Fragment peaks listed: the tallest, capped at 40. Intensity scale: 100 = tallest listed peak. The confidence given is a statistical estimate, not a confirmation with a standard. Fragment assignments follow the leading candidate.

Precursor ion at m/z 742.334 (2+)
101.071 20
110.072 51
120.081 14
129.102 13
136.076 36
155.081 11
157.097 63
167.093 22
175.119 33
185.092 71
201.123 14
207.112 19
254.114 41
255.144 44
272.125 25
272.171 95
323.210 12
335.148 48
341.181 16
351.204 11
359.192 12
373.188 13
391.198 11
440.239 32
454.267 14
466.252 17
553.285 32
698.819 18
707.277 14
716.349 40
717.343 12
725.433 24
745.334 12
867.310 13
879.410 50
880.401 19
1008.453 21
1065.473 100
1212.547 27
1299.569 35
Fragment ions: Imm-H 110.072; Imm-F 120.081; Imm-Y 136.076; a2 157.097; y1 175.119; b2 185.092; b3-H2O 254.114; y2-NH3 255.144; b3 272.125; y2 272.171; y3 466.252; y4 553.285; y11++ 698.819; y5 716.349; y6 879.410; y7 1008.453; y8 1065.473; y9 1212.547; y10 1299.569
Likeliest peptide: SPSFGEYYSH[+57.0215]PR (confidence 90%)
Elemental formula: C67H90N18O21; Monoisotopic mass: 1482.6528 Da; Matched intensity: 69%; Residues the ladder does not order: none

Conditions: Digest: trypsin. MS instrument: Q Exactive HF | fragmentation: HCD.